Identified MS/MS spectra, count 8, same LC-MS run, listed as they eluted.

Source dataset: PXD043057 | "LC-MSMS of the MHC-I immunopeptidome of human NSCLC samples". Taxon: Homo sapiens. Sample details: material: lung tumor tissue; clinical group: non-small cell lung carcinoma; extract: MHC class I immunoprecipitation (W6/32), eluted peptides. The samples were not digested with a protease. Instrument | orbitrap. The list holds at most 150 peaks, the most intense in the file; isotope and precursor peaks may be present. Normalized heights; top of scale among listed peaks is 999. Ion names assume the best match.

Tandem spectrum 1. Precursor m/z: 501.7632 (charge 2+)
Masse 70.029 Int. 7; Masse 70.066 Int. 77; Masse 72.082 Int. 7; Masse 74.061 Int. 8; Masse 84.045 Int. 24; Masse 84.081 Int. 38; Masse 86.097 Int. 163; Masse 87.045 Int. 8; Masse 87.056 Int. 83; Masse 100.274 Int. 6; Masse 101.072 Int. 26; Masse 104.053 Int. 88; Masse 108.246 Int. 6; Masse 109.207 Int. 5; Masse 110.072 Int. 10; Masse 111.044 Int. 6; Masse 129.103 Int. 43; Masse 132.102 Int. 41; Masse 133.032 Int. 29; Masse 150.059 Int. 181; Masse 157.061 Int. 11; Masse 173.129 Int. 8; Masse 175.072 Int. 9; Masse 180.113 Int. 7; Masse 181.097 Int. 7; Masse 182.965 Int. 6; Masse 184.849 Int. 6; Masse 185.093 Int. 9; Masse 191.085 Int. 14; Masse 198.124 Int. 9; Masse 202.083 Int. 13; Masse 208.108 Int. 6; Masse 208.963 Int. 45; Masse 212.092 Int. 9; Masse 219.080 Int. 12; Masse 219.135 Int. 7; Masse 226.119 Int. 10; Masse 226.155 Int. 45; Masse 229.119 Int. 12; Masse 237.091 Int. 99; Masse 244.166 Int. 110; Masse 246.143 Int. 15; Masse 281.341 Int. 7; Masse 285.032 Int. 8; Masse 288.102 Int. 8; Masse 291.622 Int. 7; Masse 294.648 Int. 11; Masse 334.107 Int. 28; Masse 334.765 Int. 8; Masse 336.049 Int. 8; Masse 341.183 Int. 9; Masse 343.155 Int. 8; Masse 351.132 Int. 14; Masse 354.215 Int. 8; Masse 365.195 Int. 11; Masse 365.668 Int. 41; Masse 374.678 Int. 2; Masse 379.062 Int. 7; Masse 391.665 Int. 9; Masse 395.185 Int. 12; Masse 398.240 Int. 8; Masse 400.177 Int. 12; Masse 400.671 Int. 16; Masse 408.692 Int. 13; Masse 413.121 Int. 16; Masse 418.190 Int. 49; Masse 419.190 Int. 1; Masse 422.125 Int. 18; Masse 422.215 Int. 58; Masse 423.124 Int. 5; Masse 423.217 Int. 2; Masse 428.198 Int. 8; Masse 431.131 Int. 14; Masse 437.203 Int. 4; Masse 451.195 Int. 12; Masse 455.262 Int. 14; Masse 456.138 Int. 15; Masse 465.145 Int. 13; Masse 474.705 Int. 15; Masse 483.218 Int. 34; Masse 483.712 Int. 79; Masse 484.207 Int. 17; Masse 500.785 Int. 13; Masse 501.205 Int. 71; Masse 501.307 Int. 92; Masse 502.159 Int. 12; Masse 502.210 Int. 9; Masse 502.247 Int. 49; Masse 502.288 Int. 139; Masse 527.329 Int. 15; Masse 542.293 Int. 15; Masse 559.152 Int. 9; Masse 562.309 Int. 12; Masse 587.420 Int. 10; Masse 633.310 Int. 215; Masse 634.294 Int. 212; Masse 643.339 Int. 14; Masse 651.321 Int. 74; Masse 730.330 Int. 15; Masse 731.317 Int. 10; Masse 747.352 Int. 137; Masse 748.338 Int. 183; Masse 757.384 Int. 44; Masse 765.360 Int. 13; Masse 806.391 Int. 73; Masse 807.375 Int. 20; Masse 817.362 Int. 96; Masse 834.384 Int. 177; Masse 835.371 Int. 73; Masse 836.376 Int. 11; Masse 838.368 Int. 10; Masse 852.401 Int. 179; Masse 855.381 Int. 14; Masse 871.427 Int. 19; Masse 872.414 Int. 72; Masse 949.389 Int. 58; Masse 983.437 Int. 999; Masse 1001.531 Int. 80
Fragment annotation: 70.066 is P immonium; 74.061 is T immonium; 84.045 is Q-NH3 immonium; 84.081 is K-NH3 immonium; 86.097 is L/I immonium; 87.056 is N immonium; 101.072 is Q immonium; 132.102 is y1; 226.155 is b2; 229.119 is y2-NH3; 246.143 is y2; 354.215 is b3; 455.262 is b4; 542.293 is b5; 643.339 is b6; 757.384 is b7; 871.427 is b8
Assignment: KPQTSTNNL
Match confidence: highly likely
Backbone bonds with an ion: 7 of 8
Likely co-fragmented peptide: QPRGPDNSM/2 at m/z 501.23, with 150.059 is y1; 226.119 is b2; 237.091 is y2; 351.132 is y3; 651.321 is b6; 765.360 is b7; 852.401 is b8

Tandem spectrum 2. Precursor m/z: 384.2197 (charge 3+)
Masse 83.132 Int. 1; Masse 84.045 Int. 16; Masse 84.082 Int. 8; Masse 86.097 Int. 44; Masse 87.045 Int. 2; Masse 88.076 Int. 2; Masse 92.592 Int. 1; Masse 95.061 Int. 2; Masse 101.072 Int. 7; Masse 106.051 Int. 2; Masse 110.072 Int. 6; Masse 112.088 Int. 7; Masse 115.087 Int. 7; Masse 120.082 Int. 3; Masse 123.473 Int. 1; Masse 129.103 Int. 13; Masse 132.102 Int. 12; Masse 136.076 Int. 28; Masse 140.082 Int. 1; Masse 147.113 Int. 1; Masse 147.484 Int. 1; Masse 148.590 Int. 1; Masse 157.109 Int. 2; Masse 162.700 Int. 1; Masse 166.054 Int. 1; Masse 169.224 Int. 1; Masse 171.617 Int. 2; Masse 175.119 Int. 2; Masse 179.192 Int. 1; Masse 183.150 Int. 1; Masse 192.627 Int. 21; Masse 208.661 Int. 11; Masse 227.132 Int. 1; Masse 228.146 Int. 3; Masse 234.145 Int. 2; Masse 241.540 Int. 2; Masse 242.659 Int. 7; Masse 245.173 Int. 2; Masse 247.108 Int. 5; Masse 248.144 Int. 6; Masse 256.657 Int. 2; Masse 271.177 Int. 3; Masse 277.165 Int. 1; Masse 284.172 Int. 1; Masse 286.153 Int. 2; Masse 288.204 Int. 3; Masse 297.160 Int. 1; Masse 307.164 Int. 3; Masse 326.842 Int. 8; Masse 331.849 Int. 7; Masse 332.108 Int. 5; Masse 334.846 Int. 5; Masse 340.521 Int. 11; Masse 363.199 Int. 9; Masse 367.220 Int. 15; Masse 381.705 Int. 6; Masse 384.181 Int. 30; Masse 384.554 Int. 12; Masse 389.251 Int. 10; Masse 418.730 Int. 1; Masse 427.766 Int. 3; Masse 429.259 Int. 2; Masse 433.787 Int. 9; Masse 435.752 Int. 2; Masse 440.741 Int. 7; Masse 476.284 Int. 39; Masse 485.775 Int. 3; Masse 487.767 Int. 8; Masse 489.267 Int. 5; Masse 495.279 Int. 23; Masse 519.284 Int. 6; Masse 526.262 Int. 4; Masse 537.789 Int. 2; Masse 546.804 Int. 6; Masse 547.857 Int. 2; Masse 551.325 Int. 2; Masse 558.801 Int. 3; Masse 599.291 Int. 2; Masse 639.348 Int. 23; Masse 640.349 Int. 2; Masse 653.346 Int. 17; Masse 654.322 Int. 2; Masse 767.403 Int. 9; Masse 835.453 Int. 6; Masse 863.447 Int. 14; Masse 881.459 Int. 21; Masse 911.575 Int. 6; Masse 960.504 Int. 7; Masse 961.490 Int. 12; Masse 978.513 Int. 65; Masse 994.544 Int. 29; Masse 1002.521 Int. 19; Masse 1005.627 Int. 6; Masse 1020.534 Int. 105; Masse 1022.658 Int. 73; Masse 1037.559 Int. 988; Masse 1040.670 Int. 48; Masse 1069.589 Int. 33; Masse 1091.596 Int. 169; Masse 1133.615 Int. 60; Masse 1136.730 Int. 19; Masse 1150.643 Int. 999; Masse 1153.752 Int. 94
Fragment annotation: 84.045 is Q-NH3 immonium; 86.097 is L/I immonium; 101.072 is Q immonium; 112.088 is R-NH3 immonium; 132.102 is y1; 136.076 is Y immonium; 192.627 is b3(2+); 228.146 is b2; 248.144 is b4-NH3(2+); 256.657 is b4(2+); 271.177 is y2-NH3; 288.204 is y2; 367.220 is b3-NH3; 381.705 is b6(2+); 389.251 is y3; 476.284 is y4; 489.267 is y8-NH3(2+); 495.279 is b4-NH3; 639.348 is y5; 640.349 is y5 M+1; 767.403 is y6; 835.453 is a7; 863.447 is b7; 994.544 is y8; 1002.521 is b8-NH3; 1150.643 is p
Assignment: RARQYSTRL
Match confidence: highly likely
Backbone bonds with an ion: 8 of 8

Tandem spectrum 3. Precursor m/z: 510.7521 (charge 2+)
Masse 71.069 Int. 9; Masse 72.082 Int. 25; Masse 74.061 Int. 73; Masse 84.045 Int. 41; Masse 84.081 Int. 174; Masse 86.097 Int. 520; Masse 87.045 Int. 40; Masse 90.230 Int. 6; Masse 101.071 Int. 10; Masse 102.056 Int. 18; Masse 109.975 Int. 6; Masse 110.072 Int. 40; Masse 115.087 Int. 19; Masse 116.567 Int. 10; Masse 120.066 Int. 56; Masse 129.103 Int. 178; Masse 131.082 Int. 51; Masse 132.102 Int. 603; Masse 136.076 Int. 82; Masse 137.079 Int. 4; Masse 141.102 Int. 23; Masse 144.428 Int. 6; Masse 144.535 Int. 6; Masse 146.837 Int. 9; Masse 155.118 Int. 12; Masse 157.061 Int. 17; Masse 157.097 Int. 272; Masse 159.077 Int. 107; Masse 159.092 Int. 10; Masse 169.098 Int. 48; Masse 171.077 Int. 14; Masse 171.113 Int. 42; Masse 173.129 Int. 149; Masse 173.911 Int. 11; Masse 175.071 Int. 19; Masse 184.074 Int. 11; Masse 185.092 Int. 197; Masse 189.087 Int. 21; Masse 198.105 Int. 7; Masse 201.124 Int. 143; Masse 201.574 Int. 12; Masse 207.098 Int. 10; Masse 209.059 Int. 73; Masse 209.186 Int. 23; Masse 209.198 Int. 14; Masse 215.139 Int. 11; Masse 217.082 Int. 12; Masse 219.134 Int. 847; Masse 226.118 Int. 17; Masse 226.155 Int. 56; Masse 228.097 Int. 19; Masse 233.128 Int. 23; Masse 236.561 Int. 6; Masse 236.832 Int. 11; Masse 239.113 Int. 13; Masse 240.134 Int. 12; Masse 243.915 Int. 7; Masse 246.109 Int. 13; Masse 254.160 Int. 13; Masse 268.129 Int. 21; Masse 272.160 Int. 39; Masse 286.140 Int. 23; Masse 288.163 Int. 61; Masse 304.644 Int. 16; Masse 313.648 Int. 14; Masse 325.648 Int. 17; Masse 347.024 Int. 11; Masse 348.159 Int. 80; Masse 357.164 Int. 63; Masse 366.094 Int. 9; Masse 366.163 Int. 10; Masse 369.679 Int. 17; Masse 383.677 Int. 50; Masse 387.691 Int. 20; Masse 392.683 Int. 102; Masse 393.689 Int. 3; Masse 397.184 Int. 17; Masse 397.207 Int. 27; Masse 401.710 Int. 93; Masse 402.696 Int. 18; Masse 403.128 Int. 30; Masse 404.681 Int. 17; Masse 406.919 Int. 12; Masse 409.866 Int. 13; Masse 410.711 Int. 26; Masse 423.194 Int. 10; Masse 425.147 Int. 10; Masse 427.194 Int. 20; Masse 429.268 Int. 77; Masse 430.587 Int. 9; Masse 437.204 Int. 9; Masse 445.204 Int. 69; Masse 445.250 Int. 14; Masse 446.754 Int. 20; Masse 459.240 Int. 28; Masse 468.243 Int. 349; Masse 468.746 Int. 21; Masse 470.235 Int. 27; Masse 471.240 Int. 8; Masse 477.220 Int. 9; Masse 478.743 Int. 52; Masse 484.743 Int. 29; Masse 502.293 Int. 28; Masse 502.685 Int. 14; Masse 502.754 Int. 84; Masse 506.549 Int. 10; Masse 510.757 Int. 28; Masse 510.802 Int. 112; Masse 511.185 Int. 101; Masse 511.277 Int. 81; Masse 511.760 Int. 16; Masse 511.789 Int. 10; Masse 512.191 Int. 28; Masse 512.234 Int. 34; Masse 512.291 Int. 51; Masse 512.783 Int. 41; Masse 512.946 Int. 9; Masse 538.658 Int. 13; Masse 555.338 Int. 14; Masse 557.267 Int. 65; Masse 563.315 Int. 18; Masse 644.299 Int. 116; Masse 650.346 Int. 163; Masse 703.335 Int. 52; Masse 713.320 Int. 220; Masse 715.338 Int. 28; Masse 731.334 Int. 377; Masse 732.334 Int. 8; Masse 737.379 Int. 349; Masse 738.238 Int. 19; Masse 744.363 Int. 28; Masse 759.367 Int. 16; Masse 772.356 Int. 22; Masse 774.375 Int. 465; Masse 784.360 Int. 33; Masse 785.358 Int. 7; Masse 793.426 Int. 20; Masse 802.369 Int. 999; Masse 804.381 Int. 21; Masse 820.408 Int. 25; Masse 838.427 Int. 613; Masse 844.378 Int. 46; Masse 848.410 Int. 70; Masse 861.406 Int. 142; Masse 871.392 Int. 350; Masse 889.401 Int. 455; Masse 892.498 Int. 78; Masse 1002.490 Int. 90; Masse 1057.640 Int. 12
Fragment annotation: 84.045 is E-H2O immonium; 86.097 is L/I immonium; 102.056 is E immonium; 131.082 is internal SA-CO; 132.102 is y1; 157.061 is internal SS-H2O; 157.097 is a2; 159.077 is internal SA; 175.071 is internal SS; 185.092 is b2; 189.087 is internal ES-CO; 201.124 is y2-H2O; 217.082 is internal ES; 219.134 is y2; 228.097 is internal SSA-H2O; 246.109 is internal SSA; 254.160 is internal PR; 272.160 is y3-H2O; 313.648 is b6-H2O(2+); 357.164 is b7-H2O(2+); 392.683 is b8-H2O(2+); 445.204 is b9(2+); 470.235 is b4; 471.240 is b4 M+1; 557.267 is b5; 644.299 is b6; 703.335 is a7; 713.320 is b7-H2O; 731.334 is b7; 732.334 is b7 M+1; 774.375 is a8; 784.360 is b8-H2O; 785.358 is b8-H2O M+1; 802.369 is b8; 861.406 is a9; 871.392 is b9-H2O; 889.401 is b9
Assignment: SPRESSSASL
Match confidence: almost certain
Backbone bonds with an ion: 7 of 9

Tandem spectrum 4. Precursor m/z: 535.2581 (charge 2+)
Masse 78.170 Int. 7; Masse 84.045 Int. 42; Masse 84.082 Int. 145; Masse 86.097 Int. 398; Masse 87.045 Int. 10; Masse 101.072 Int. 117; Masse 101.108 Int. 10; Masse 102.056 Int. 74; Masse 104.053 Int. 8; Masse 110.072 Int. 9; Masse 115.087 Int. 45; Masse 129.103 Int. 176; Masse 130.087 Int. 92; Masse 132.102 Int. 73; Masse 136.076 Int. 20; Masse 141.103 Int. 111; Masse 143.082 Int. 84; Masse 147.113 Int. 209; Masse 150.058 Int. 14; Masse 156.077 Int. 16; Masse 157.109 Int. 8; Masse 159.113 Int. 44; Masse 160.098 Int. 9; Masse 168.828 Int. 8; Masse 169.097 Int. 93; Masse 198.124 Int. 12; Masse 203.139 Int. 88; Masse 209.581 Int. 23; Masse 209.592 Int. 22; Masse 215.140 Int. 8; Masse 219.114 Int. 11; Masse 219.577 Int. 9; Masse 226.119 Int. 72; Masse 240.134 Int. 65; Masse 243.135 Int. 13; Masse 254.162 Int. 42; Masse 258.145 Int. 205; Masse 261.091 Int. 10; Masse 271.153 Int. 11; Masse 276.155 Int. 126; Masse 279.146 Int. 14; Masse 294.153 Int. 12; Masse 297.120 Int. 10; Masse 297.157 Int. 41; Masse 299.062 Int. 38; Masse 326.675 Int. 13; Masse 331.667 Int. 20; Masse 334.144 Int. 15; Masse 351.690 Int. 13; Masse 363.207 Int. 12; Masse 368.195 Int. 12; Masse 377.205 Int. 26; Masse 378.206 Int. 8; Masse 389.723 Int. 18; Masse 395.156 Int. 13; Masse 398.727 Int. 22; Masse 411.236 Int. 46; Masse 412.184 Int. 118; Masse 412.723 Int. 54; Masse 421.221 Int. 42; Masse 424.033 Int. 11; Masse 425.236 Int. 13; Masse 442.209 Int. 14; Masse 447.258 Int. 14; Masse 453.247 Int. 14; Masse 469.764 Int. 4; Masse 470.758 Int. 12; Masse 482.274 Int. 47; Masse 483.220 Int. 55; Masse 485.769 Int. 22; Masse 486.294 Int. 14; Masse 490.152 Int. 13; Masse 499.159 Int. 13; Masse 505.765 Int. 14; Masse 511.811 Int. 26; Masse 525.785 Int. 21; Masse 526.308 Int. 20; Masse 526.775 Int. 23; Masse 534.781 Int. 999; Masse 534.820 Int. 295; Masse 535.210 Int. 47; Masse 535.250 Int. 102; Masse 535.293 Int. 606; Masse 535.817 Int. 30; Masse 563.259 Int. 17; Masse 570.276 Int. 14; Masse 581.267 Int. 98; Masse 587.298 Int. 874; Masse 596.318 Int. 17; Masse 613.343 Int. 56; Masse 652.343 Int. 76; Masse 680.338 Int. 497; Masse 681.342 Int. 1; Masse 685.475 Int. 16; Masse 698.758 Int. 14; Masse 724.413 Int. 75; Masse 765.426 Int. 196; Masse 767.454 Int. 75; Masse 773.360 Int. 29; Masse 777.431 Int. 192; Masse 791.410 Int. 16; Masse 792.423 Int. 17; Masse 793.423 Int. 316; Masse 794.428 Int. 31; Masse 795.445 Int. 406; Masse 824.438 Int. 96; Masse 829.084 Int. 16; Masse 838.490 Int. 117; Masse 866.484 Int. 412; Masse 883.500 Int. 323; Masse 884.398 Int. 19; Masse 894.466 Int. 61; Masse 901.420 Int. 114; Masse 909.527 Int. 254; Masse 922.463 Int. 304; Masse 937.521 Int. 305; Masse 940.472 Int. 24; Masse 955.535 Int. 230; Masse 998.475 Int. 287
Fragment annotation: 84.045 is Q-NH3 immonium; 101.072 is Q immonium; 104.053 is M immonium; 141.103 is a2; 150.058 is y1; 169.097 is b2; 279.146 is b3-H2O; 294.153 is y5(2+); 297.157 is b3; 334.144 is y3; 368.195 is b4; 442.209 is y8-H2O(2+); 483.220 is b5; 570.276 is y5-NH3; 587.298 is y5; 773.360 is y7; 884.398 is y8-NH3; 901.420 is y8; 998.475 is y9
Assignment: APQADPRPSM
Match confidence: almost certain
Backbone bonds with an ion: 7 of 9
Likely co-fragmented peptide: IPRDNKAAAL/2 at m/z 534.81, with 132.102 is y1; 203.139 is y2; 482.274 is b4; 596.318 is b5; 724.413 is b6; 795.445 is b7; 866.484 is b8; 937.521 is b9; 955.535 is y9

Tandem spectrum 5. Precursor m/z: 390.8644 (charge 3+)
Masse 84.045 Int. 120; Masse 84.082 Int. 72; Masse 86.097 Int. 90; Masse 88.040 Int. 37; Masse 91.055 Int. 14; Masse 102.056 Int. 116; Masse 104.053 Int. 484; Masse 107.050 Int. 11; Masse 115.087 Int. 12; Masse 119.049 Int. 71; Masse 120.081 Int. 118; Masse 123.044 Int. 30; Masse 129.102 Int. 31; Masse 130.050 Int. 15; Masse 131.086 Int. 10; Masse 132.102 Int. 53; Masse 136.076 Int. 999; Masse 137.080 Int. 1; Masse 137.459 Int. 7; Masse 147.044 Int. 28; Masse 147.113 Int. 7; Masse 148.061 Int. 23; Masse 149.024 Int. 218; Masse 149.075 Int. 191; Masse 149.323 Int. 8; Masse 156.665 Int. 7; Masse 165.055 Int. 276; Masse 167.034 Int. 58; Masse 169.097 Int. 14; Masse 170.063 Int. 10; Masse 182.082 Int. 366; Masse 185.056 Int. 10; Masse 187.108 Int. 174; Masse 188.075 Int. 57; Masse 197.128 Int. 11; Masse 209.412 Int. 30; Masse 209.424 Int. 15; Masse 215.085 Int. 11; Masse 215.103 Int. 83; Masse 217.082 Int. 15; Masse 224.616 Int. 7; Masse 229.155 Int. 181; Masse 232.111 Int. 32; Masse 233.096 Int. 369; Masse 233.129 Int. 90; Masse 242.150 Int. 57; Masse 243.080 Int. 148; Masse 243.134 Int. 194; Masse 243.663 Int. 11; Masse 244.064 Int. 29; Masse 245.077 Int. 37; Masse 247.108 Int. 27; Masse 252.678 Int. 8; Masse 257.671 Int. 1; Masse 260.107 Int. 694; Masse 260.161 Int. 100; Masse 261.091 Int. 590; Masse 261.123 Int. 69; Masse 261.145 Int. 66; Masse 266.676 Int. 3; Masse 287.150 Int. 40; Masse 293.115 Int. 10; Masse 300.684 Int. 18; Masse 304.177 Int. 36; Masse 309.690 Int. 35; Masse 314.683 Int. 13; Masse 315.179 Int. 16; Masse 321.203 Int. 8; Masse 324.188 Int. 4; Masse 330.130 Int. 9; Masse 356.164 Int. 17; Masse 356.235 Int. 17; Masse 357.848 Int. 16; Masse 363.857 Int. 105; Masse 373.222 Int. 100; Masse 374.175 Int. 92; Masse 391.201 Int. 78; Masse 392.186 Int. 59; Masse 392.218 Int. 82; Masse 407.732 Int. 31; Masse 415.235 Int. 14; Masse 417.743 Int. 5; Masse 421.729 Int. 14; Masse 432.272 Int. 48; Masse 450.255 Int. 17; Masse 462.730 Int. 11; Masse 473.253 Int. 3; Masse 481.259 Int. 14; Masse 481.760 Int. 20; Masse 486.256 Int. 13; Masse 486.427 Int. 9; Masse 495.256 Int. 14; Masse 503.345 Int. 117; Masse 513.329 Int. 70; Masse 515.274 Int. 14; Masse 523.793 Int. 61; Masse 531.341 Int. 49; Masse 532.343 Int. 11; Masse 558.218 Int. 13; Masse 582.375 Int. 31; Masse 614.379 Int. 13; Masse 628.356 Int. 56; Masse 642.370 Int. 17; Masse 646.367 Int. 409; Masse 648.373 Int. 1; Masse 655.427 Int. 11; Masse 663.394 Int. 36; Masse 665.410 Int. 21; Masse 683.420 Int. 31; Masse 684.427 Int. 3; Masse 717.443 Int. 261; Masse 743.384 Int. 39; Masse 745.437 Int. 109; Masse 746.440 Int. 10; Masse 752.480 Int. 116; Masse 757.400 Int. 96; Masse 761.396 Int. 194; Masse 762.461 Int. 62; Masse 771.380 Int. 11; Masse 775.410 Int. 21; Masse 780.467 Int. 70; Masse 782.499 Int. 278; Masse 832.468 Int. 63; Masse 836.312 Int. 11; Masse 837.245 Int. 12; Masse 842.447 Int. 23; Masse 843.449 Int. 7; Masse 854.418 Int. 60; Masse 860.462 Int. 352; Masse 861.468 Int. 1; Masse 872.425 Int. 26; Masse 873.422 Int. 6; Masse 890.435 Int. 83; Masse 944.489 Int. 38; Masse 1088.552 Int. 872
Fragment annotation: 84.045 is E-H2O immonium; 84.082 is K-NH3 immonium; 88.040 is D immonium; 102.056 is E immonium; 120.081 is F immonium; 136.076 is Y immonium; 137.080 is Y immonium M+1; 182.082 is y1; 247.108 is y6(3+); 287.150 is b2-NH3; 293.115 is y2-H2O; 304.177 is b2; 314.683 is b5-H2O(2+); 330.130 is internal DVD; 373.222 is b6(2+); 421.729 is b7-H2O(2+); 432.272 is b3; 486.256 is b8-H2O(2+); 495.256 is b8(2+); 503.345 is a4; 513.329 is b4-H2O; 531.341 is b4; 532.343 is b4 M+1; 628.356 is b5-H2O; 646.367 is b5; 717.443 is a6; 745.437 is b6; 746.440 is b6 M+1; 832.468 is a7; 842.447 is b7-H2O; 843.449 is b7-H2O M+1; 860.462 is b7; 861.468 is b7 M+1
Assignment: FRKVDVDEY
Match confidence: almost certain
Backbone bonds with an ion: 7 of 8

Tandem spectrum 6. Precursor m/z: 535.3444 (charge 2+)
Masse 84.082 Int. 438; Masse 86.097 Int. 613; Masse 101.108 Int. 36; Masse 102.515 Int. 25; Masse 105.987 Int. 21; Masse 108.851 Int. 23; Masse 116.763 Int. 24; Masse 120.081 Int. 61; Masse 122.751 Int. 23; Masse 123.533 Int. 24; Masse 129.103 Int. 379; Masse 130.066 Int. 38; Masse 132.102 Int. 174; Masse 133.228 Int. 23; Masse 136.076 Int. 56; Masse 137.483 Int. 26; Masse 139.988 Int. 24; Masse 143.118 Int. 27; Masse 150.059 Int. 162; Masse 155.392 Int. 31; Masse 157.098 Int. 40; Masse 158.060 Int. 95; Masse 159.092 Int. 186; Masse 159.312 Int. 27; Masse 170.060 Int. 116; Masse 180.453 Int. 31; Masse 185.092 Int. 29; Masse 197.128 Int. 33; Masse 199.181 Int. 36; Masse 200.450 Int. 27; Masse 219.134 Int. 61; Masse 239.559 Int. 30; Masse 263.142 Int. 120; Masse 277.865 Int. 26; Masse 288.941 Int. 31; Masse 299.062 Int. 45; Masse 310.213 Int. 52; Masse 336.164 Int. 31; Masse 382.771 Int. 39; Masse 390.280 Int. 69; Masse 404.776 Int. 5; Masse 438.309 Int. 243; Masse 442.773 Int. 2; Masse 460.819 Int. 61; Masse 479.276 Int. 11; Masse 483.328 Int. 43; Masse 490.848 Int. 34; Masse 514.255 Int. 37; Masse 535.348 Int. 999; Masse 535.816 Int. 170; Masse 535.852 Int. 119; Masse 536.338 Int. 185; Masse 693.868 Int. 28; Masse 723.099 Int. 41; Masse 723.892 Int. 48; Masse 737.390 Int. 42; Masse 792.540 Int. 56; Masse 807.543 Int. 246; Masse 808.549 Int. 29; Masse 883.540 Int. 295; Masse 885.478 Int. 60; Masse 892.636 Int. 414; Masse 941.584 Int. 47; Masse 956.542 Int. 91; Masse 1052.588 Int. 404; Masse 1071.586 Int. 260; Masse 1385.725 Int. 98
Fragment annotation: 84.082 is K-NH3 immonium; 86.097 is L/I immonium; 101.108 is a1; 150.059 is y1; 263.142 is y2; 310.213 is internal PVL; 438.309 is b4; 460.819 is b8(2+); 483.328 is internal LKQI; 535.348 is p(2+); 535.852 is p(2+) M+1; 807.543 is b7; 808.549 is b7 M+1; 941.584 is y8
Assignment: KPVLKQIIM
Match confidence: highly likely
Backbone bonds with an ion: 4 of 8

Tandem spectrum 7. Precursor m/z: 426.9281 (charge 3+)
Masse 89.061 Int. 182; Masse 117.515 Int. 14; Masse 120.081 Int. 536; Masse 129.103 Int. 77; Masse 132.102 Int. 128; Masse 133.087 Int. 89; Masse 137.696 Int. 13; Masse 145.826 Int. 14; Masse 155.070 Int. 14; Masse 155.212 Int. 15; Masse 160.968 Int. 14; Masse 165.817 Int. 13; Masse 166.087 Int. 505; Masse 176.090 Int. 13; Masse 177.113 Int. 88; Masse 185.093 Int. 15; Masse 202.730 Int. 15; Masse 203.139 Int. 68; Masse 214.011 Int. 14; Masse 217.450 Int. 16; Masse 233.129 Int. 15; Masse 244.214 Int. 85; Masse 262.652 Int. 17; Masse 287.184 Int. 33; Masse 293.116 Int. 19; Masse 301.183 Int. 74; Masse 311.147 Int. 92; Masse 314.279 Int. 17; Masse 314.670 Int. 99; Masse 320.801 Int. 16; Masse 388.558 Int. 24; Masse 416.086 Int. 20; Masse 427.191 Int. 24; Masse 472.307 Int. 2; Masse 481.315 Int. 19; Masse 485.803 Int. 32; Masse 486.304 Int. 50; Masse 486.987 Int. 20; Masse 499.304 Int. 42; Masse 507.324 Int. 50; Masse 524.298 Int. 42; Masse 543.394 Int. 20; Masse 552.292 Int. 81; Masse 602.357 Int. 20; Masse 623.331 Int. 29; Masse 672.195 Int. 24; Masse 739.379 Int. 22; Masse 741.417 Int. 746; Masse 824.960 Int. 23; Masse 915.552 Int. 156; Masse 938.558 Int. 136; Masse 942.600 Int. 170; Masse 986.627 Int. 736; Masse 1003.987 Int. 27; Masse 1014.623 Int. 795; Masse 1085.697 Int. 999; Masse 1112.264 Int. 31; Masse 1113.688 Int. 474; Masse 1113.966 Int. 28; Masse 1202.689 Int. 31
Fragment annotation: 120.081 is F immonium; 166.087 is y1; 499.304 is b8-NH3(2+); 741.417 is y6; 915.552 is b7; 986.627 is a8; 1014.623 is b8; 1085.697 is a9; 1113.688 is b9
Assignment: KPRRYLTVVF
Match confidence: highly likely
Backbone bonds with an ion: 4 of 9

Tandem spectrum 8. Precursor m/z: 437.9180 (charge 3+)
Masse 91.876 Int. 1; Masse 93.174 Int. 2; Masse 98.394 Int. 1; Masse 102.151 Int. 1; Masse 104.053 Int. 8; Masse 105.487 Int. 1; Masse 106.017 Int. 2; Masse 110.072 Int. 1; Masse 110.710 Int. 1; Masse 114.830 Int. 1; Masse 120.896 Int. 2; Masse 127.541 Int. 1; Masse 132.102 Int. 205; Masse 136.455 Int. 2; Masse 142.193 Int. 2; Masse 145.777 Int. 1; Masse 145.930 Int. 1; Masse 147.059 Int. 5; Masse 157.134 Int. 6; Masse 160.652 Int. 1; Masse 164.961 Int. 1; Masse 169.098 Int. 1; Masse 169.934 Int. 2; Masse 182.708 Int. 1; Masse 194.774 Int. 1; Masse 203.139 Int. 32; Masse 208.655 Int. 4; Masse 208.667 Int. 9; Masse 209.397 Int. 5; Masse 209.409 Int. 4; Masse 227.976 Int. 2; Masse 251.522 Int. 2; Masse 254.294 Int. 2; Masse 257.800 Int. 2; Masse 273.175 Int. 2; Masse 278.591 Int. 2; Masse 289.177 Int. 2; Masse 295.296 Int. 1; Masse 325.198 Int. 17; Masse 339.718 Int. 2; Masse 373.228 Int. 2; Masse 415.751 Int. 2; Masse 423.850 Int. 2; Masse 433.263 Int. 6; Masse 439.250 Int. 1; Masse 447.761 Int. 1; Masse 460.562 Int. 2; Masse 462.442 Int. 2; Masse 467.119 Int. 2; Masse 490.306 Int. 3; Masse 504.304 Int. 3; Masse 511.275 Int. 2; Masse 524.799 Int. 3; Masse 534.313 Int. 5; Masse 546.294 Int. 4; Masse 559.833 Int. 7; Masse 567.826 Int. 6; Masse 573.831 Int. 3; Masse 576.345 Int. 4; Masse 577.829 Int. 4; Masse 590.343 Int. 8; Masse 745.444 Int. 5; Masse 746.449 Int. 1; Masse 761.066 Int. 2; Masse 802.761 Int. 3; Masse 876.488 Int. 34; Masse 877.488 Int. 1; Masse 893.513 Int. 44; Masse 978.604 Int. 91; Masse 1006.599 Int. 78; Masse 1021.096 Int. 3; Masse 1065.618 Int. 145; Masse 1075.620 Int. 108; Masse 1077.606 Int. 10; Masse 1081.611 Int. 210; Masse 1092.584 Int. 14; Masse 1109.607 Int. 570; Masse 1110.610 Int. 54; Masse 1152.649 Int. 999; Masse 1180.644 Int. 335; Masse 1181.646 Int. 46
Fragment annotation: 104.053 is M immonium; 132.102 is y1; 169.098 is b2; 203.139 is y2; 325.198 is b3; 373.228 is b7-NH3(2+); 745.444 is b7-NH3; 746.449 is b7-NH3 M+1; 876.488 is b8-NH3; 877.488 is b8-NH3 M+1; 893.513 is b8; 978.604 is a9; 1006.599 is b9; 1081.611 is a10; 1092.584 is b10-NH3; 1109.607 is b10; 1110.610 is b10 M+1; 1152.649 is a11; 1180.644 is b11; 1181.646 is b11 M+1
Assignment: APRAPRLMLCAL
Match confidence: highly likely
Backbone bonds with an ion: 6 of 11